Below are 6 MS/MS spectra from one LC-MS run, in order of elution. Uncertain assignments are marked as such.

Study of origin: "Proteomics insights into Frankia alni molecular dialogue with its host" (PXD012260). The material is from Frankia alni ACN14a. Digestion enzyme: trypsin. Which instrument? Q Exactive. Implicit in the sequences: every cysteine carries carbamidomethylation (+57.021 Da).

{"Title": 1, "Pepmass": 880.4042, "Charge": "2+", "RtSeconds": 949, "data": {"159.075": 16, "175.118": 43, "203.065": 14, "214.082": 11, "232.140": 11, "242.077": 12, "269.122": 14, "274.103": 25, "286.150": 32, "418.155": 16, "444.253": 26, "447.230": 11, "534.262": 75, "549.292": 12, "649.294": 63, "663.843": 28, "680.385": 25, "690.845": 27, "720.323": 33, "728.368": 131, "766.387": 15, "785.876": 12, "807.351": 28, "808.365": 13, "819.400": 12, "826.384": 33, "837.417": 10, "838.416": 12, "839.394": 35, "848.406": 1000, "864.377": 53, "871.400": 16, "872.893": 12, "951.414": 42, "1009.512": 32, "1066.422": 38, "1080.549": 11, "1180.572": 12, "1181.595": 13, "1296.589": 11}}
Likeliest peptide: unassigned
Neutral mass: 1758.794 Da

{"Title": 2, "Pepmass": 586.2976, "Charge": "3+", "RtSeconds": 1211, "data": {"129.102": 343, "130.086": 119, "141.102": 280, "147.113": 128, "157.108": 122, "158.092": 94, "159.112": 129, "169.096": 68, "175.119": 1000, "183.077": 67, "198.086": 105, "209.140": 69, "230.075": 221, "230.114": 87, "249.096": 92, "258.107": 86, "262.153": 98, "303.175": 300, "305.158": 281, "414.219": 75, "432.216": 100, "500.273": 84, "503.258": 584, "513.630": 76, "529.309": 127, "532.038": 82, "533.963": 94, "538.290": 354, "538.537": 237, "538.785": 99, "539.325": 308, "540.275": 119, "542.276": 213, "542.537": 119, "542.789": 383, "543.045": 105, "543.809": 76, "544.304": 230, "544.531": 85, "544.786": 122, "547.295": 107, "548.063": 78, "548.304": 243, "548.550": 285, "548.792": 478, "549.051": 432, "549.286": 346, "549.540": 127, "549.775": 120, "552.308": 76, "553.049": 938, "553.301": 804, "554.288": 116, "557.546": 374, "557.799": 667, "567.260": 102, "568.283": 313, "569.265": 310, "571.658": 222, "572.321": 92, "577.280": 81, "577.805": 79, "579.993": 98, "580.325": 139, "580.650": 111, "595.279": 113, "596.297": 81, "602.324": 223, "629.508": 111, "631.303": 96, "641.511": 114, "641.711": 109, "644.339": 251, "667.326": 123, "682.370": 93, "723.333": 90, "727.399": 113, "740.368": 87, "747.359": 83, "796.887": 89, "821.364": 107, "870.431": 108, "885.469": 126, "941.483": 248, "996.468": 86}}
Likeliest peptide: unidentified
Neutral mass: 1755.871 Da

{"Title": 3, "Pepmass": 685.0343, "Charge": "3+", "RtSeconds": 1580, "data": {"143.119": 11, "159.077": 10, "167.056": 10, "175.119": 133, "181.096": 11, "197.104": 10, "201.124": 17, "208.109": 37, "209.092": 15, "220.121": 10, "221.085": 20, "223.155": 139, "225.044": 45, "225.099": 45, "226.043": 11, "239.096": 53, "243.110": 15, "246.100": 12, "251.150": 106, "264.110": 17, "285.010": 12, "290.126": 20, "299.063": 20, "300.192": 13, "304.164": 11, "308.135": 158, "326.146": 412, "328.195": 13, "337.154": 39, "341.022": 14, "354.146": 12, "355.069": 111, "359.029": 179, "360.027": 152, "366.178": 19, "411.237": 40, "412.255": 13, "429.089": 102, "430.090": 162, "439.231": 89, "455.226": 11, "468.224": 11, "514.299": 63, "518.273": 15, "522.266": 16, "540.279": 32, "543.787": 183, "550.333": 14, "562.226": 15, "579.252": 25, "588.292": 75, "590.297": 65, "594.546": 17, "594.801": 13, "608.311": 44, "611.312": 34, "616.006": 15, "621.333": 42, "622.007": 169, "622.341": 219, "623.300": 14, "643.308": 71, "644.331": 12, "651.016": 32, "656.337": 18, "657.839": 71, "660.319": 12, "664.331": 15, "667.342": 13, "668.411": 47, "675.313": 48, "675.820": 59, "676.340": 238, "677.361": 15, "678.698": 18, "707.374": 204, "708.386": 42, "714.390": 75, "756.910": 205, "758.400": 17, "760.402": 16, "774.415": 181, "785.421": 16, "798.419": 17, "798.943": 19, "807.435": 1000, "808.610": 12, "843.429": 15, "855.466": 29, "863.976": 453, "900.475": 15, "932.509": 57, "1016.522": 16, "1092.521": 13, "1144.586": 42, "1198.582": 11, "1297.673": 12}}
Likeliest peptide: unassigned
Neutral mass: 2052.081 Da

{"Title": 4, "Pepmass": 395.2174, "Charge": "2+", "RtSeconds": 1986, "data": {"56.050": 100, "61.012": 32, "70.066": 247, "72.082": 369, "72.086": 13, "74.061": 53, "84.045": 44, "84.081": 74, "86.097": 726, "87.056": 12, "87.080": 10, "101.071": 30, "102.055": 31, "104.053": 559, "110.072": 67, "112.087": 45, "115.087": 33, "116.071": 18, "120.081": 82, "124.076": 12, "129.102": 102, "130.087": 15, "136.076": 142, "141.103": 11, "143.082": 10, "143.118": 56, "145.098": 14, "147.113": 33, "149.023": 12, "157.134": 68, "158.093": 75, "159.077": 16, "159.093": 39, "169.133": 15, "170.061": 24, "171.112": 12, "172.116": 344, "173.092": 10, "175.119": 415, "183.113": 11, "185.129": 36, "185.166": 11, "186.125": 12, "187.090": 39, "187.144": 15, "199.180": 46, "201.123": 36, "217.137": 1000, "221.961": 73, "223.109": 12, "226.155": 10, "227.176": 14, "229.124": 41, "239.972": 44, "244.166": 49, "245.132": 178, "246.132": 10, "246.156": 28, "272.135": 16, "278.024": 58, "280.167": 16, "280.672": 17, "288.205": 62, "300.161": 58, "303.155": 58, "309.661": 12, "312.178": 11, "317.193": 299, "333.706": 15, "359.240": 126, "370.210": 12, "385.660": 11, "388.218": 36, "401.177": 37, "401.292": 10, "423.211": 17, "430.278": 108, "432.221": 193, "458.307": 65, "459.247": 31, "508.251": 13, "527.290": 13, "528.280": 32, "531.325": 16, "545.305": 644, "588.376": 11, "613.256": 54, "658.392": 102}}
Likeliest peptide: MLDIAAR
Confidence: probable
Other candidates: none in contention
Modifications: none
Monoisotopic mass: 788.4215 Da
Intensity explained: 56%
Bond coverage: 6 of 6
Neutral mass: 788.420 Da
Peak annotations: 175.119 y1 | 246.156 y2 | 317.193 y3 | 430.278 y4 | 545.305 y5 | 658.392 y6 | 245.132 b2 | 158.093 y1-NH3 | 527.290 y5-H2O | 528.280 y5-NH3 | 217.137 a2 | 115.087 int AA-CO | 143.082 int AA | 157.134 int IA-CO | 185.129 int IA | 86.097 L/I immonium | 104.053 M immonium | 112.087 R-NH3 immonium

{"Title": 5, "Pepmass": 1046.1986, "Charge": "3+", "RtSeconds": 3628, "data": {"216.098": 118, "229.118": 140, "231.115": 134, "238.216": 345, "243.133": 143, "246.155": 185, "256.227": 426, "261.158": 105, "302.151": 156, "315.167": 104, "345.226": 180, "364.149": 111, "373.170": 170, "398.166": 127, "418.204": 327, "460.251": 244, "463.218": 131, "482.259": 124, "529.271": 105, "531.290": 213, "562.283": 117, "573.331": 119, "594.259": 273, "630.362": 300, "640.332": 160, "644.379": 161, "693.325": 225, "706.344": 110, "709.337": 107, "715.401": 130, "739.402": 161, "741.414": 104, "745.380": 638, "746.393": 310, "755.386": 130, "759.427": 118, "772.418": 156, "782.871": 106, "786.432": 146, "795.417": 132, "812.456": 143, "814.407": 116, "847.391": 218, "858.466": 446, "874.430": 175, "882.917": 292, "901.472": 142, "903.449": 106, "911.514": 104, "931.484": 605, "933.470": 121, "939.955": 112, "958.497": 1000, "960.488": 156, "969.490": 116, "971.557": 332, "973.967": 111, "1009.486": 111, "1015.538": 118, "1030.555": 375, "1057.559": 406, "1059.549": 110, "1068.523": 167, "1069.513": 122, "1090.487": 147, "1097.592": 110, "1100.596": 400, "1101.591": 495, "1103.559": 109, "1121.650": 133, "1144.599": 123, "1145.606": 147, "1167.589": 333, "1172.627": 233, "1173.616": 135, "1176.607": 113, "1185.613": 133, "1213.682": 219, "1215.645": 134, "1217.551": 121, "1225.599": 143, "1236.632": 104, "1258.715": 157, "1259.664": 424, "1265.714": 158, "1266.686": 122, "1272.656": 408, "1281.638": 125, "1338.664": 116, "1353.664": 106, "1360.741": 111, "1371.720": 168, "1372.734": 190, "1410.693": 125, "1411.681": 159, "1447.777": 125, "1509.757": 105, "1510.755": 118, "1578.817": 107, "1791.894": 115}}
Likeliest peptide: EFPVFIDHHDDVLEALSAAVGDELSAALR
Confidence: probable
Other candidates: none in contention
Modifications: none
Monoisotopic mass: 3135.5513 Da
Intensity explained: 18%
Bond coverage: 9 of 28
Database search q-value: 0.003
From protein: Polyribonucleotide nucleotidyltransferase (pnp, Q0RDT1)
Position in protein: 256-284
Neutral mass: 3135.574 Da
Peak annotations: 759.427 y7 | 931.484 y9 | 1030.555 y10 | 1101.591 y11 | 1172.627 y12 | 1259.664 y13 | 1372.734 y14 | 782.871 b13++ | 847.391 b14++ | 882.917 b15++ | 1103.559 b20++ | 741.414 y7-H2O | 973.967 b17-H2O++ | 1009.486 b18-H2O++

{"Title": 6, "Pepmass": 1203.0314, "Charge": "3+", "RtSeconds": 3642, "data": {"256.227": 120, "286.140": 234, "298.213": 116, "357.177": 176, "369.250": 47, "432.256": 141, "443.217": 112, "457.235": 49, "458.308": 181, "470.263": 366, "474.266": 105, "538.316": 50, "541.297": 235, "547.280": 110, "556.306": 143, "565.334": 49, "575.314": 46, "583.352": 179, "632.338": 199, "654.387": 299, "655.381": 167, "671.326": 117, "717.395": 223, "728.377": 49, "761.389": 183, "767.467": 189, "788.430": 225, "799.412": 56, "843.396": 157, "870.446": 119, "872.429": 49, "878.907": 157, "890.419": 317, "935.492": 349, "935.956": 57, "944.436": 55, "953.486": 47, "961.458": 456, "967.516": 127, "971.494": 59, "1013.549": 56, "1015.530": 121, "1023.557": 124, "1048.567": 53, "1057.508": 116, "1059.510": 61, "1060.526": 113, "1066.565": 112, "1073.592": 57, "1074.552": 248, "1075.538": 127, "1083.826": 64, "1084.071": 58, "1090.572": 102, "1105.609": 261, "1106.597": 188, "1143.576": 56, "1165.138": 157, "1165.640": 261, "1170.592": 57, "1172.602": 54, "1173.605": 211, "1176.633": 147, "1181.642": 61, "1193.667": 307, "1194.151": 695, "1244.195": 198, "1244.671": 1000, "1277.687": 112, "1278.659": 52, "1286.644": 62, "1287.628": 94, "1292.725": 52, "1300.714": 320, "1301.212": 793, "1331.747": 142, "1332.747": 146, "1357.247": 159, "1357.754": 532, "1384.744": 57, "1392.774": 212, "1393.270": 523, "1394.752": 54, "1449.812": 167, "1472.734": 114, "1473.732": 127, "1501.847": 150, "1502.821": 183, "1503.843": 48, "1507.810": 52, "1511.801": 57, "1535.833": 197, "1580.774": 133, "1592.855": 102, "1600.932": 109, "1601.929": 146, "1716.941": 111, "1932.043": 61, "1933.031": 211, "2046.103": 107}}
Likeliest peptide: no reliable match
Neutral mass: 3606.072 Da